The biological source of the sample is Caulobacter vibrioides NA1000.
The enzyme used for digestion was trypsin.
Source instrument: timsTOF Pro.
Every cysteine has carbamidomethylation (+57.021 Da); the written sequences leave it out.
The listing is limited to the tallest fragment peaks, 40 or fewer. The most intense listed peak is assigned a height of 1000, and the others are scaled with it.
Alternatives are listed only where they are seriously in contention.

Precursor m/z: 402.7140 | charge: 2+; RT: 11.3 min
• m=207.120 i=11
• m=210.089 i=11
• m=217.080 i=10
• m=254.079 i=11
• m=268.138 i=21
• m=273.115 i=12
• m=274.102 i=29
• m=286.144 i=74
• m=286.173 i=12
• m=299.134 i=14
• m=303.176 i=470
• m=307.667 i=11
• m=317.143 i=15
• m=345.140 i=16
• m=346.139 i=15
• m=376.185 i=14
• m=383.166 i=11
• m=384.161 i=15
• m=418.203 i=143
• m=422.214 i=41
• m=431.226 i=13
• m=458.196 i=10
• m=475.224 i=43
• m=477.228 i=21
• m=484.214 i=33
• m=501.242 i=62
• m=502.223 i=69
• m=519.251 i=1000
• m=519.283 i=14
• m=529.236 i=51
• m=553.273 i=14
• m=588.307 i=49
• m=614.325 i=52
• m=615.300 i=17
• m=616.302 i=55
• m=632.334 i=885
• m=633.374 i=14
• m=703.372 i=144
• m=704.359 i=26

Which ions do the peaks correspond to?
* 217.080 = internal TD
* 274.102 = internal TDG
* 286.173 = b3
* 303.176 = y3
* 307.667 = y6-H2O++
* 345.140 = internal TDGA
* 418.203 = y4
* 501.242 = y5-H2O
* 502.223 = y5-NH3
* 519.251 = y5
* 614.325 = y6-H2O
* 632.334 = y6
* 703.372 = y7

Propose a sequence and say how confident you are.
TAITDGAR
ID confidence: high, 99%